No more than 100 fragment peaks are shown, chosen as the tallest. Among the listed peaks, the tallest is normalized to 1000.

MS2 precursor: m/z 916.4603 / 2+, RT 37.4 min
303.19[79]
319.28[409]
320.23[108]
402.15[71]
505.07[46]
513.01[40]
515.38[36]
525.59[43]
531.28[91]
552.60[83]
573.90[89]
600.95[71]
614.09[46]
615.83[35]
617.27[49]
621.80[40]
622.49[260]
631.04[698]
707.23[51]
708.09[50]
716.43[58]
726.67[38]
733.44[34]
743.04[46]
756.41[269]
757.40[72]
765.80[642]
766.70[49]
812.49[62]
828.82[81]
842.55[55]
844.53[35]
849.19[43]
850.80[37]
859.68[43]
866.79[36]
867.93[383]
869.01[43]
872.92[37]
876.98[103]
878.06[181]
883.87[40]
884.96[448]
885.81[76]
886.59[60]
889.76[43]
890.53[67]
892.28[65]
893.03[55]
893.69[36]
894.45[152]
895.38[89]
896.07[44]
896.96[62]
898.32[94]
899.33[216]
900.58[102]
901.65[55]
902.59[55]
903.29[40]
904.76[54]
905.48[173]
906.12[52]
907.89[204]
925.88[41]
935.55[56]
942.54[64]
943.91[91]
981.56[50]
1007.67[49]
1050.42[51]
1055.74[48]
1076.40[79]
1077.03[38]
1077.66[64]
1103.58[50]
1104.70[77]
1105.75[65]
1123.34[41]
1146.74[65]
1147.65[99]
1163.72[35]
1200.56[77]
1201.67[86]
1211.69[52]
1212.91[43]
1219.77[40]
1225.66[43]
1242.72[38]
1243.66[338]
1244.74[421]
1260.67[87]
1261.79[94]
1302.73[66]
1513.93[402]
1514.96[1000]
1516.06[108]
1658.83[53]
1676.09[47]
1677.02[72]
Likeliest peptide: [Acetyl]-MEVK[Acetyl]PPPGRPQPDSGR
Match confidence: 99%
Modifications: acetylation on the N-terminus and acetylation on K4; Molecular formula: C78H126N24O25S; Precursor mass error: +0.8 ppm; Share of listed intensity explained: 32%; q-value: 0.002; Organism: Homo sapiens; Precursor neutral mass: 1830.906 Da; Order taken from the database: P6-R9, P10-Q11, P12-D13, S14-R16
Identified fragments:
mz,ion
303.19,b2+
319.28,y3+
402.15,b3+
531.28,y5+
631.04,y12++
756.41,y7+
757.40,y7+ 13C
765.80,y14++
894.45,y8-H2O+
895.38,y8-H2O+ 13C
1163.72,y11+
1242.72,y12-H2O+
1243.66,y12-NH3+
1260.67,y12+
1513.93,b13+
1658.83,y15+

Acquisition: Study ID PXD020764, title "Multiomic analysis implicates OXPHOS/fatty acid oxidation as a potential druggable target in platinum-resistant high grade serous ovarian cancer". Species: Homo sapiens. Sample details: material: cells; health: high grade serous ovarian cancer; extract: acetyl-lysine peptide enrichment (acetylome); multiplexed conditions: cell line pairs (platinum-sensitive and resistant), carboplatin 8 h, 24 h or vehicle, plus bridge channel. Cleaved with trypsin. The spectra come from Orbitrap Fusion, and fragmentation was by CID. Fragment tolerance: 0.5 m/z.